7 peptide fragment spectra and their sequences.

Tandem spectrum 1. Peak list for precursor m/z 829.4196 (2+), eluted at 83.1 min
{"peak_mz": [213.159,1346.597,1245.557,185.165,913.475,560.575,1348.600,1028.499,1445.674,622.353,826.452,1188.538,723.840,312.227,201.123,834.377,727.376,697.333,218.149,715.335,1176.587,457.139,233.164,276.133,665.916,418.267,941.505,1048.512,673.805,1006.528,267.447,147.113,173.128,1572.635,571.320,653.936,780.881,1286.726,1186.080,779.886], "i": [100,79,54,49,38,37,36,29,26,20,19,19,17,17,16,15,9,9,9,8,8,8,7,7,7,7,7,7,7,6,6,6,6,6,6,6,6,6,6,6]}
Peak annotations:
y(1)	147.11
y(2)	218.15
y(4)	418.27
y(6)	622.35
y(8)	826.45
y(9)	913.48
y(10)	1028.50
y(11)	1188.54
y(12)	1245.56
y(13)	1346.60
y(13)++	673.81
y(14)	1445.67
y(15)++	779.89
b(2)	213.16
b(3)	312.23
y(2)-NH3	201.12
a(2)	185.17
Candidate sequences:
1. VLVTGC(cam)DSGFGFSLAK	confident

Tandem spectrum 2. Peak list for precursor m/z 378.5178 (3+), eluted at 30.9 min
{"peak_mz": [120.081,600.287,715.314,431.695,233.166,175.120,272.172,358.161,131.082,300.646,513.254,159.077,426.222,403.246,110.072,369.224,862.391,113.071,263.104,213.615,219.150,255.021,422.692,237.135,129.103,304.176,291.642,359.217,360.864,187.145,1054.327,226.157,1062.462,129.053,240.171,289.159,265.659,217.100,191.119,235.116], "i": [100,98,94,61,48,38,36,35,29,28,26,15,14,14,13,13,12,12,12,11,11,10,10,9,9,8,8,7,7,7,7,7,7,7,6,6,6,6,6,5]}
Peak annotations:
y(1)	175.12
y(3)	426.22
y(3)++	213.62
y(4)	513.25
y(5)	600.29
y(5)++	300.65
y(6)	715.31
y(6)++	358.16
y(7)	862.39
y(7)++	431.70
b(2)	159.08
y(5)-H2O++	291.64
y(7)-H2O++	422.69
a(2)	131.08
internal FD	263.10
Imm-H	110.07
Imm-F	120.08
Candidate sequences:
1. GTLFDSSHNR	confident

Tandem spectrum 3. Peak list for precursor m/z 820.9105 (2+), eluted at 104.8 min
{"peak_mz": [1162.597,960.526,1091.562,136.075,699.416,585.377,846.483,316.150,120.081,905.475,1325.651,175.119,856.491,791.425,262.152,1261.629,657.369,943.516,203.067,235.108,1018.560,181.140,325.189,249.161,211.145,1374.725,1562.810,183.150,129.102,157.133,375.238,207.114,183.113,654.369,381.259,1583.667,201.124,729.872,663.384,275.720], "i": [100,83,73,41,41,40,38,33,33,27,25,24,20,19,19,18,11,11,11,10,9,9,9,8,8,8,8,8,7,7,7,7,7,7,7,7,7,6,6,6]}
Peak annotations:
y(1)	175.12
y(2)	262.15
y(3)	375.24
y(5)	585.38
y(6)	699.42
y(7)	846.48
y(8)	960.53
y(9)	1091.56
y(10)	1162.60
y(11)	1325.65
b(2)	203.07
b(3)	316.15
internal IS-H2O	183.11
internal PI-CO	183.15
internal IS	201.12
internal YA-CO	207.11
internal PI	211.15
internal YA	235.11
internal NPI	325.19
Imm-F	120.08
Imm-Y	136.08
Candidate sequences:
1. SDLYAMNFNPIISR	confident

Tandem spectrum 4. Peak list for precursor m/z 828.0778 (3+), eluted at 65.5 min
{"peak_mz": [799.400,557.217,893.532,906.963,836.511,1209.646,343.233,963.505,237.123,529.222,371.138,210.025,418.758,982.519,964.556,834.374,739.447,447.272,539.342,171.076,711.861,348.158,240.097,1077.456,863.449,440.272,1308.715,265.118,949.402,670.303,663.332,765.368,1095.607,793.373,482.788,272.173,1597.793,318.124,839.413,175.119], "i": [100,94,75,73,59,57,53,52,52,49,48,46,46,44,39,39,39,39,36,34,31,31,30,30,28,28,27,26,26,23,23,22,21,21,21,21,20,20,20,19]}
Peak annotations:
y(3)	440.27
y(4)	539.34
y(7)	836.51
y(7)++	418.76
y(8)	893.53
y(8)++	447.27
y(9)++	482.79
y(14)	1597.79
y(14)++	799.40
y(15)++	863.45
y(16)++	906.96
y(17)++	963.51
b(2)	240.10
b(3)	371.14
b(4)	557.22
b(5)	670.30
a(4)	529.22
internal MW	318.12
Candidate sequences:
1. (pyro)-QQMWISKPEYDEAGPSIVHRK	confident

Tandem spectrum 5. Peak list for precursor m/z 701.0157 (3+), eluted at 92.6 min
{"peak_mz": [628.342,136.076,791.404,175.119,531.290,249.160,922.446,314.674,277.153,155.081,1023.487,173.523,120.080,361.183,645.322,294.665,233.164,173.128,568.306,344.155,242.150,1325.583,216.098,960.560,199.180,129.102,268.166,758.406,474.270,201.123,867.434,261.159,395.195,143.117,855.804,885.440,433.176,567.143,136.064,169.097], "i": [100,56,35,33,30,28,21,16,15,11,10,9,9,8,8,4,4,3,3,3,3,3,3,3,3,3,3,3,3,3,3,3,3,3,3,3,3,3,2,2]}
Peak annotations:
y(1)	175.12
y(3)	361.18
y(4)	474.27
y(5)	531.29
y(6)	628.34
y(6)++	314.67
y(7)	791.40
y(8)	922.45
y(9)	1023.49
b(2)	277.15
y(3)-NH3	344.16
b(6)-H2O	645.32
b(7)-H2O	758.41
a(2)	249.16
internal PG	155.08
internal TV-CO	173.13
internal TV	201.12
internal GGT	216.10
internal GIA	242.15
internal PGI	268.17
Imm-Y	136.08
Candidate sequences:
1. LYAN(deam)TVLSGGTTMYPGIADR	fairly confident

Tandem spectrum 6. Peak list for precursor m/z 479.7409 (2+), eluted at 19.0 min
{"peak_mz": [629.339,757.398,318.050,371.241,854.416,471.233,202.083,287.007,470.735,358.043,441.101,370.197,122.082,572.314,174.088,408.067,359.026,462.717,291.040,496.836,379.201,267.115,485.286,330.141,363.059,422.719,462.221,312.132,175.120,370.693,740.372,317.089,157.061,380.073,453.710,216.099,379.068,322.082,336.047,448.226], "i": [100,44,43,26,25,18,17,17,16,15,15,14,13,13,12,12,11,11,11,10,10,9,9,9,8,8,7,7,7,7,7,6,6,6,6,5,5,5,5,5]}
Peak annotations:
y(1)	175.12
y(3)	371.24
y(4)	485.29
y(5)	572.31
y(6)	629.34
y(7)	757.40
y(7)++	379.20
y(8)++	422.72
b(2)	202.08
b(3)	330.14
y(7)-NH3	740.37
y(7)-H2O++	370.20
y(7)-NH3++	370.69
b(3)-H2O	312.13
a(2)	174.09
precursor-H2O++	470.74
internal SQ	216.10
precursor-H2O++ 13C	471.23
Candidate sequences:
1. NSQGSNPVR	confident

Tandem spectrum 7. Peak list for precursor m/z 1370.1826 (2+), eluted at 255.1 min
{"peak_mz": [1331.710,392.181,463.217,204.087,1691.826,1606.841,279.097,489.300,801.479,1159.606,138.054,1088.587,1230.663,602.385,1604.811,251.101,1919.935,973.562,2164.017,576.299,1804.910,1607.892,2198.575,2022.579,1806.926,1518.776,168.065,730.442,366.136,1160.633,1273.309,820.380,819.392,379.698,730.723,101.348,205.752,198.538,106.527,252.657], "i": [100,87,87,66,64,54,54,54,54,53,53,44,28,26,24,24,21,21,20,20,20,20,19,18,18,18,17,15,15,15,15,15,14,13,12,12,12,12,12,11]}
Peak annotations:
y(4)	489.30
y(5)	602.39
y(6)	730.44
y(7)	801.48
y(9)	973.56
y(10)	1088.59
y(12)	1230.66
y(13)	1331.71
y(15)	1604.81
b(2)	279.10
b(3)	392.18
b(4)	463.22
b(5)	576.30
b(7)	819.39
a(2)	251.10
Candidate sequences:
1. DYIALNEDLSSWTAADTAAQITQLK isolated at M+1	fairly confident

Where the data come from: Species of origin: Homo sapiens. Fragmentation technique: HCD.